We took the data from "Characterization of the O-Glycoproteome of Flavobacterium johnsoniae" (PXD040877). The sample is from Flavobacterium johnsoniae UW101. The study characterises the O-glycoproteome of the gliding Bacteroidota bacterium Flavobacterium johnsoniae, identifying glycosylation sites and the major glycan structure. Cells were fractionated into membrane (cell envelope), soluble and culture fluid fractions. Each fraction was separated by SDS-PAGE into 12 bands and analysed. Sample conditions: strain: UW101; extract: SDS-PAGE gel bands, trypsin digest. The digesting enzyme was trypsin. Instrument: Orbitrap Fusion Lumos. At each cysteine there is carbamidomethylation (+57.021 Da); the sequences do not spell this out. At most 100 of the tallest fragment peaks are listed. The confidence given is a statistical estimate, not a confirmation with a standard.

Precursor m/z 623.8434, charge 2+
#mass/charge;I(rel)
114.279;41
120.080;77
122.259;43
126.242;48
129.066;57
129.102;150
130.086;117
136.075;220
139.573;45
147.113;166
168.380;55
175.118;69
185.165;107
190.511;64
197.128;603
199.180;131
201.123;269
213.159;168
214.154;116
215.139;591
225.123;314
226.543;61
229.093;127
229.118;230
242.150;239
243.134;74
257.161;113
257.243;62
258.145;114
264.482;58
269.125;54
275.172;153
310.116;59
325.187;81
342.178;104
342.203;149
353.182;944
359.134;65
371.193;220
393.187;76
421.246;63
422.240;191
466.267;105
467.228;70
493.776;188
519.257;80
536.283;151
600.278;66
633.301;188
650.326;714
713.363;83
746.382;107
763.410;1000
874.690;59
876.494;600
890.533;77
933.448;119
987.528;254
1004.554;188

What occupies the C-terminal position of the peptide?
It is lysine (K).

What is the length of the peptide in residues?
Peptide length = 10 residues.

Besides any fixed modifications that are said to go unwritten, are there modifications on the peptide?
Negative.

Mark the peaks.
147.113 (y1 +K), 275.172 (y2 +Q), 422.240 (y3 +F), 536.283 (y4 +N), 650.326 (y5 +N), 763.410 (y6 +L), 876.494 (y7 +I), 1004.554 (y8 +Q), 243.134 (b2 +EL), 371.193 (b3 +Q), 129.102 (y1-18), 130.086 (y1-17), 257.161 (y2-18), 258.145 (y2-17), 519.257 (y4-17), 633.301 (y5-17), 746.382 (y6-17), 987.528 (y8-17), 225.123 (b2-18), 353.182 (b3-18), 466.267 (b4-18), 215.139 (a2), 214.154 (internal LQ-28), 229.093 (internal NN), 242.150 (internal LQ), 342.178 (internal LNN), 120.080 (Imm-F)

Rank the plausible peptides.
ELQILNNFQK (0.99)